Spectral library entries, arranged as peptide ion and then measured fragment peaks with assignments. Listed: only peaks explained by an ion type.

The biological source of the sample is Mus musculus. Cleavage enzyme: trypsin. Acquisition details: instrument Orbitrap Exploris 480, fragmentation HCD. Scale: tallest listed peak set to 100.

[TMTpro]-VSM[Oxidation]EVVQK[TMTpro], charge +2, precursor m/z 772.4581
305.216	41	cleaved tag
376.290	33	a1
404.285	58	b1
451.323	37	y1
463.322	11	a2
491.319	14	b2
562.356	15	y2-NH3
579.383	40	y2
678.452	35	y3
703.400	49	b4-CH4SO
740.461	100	p-CH4SO^2+
767.397	15	b4
777.520	20	y4
802.468	45	b5-CH4SO
866.467	24	b5
901.536	37	b6-CH4SO
965.536	17	b6
989.605	14	y6-CH4SO
1029.598	11	b7-CH4SO
1030.597	13	b7-CH4SO 13C
1076.633	31	y7-CH4SO
1093.600	8	b7
1140.633	8	y7
Confidence: high, 99%

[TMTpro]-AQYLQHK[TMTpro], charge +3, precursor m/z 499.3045
136.077	100	immonium Y
294.695	35	y2^2+
305.216	36	cleaved tag
350.211	7	y3-NH3^2+
376.254	32	b1
451.323	91	y1
476.318	14	a2
504.314	99	b2
588.383	51	y2
639.383	28	a3
649.368	14	b3-H2O
667.378	96	b3
699.416	11	y3-NH3
716.442	8	y3
752.468	10	a4
780.464	15	b4
908.523	8	b5
Confidence: high, 99%

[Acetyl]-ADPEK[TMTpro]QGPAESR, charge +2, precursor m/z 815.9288
155.083	2	internal GP
175.120	7	y1
226.120	2	internal GPA
262.153	20	y2
305.217	5	cleaved tag
326.138	2	b3
559.287	7	y5
588.841	10	y8^2+
616.308	12	y6
659.407	2	internal PEK[TMTpro]
692.883	2	y10-H2O^2+
693.378	3	y10-NH3^2+
701.889	100	y10^2+
744.368	7	y7
759.404	3	y11^2+
787.468	2	internal PEK[TMTpro]Q
806.921	3	p-H2O^2+
887.486	2	b5
1015.545	6	b6
1072.565	2	b7
1369.704	2	b10
Confidence: high, 99%

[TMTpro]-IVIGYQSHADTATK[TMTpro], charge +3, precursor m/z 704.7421
136.077	68	immonium Y
181.110	10	internal HA-CO
197.105	9	internal SH-CO
209.105	13	internal HA
225.100	11	internal SH
305.216	53	cleaved tag
390.306	25	a1
418.301	63	b1
451.323	100	y1
517.371	49	b2
524.296	14	y7^2+
552.372	32	y2
601.850	11	b8^2+
623.409	22	y3
630.455	40	b3
687.478	54	b4
694.883	10	b10^2+
724.458	31	y4
822.547	13	a5
839.486	34	y5
850.542	34	b5
910.523	41	y6
978.605	28	b6
1065.634	30	b7
Confidence: high, 99%

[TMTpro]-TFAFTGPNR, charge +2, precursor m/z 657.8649
120.082	54	immonium F
158.094	25	y1-NH3
175.120	70	y1
272.138	28	y2-NH3
305.217	9	cleaved tag
320.163	16	internal AFT
366.181	10	internal FAF
369.191	42	y3-NH3
378.271	9	a1
386.217	14	y3
406.265	38	b1
426.213	67	y4-NH3
443.240	46	y4
527.261	29	y5-NH3
544.288	29	y5
553.335	55	b2
596.377	15	a3
624.372	100	b3
674.328	11	y6-NH3
691.357	24	y6
743.444	16	a4
762.395	32	y7
771.442	56	b4
854.482	16	b5-H2O
872.490	22	b5
909.464	44	y8
911.505	17	b6-H2O
929.512	30	b6
Confidence: high, 99%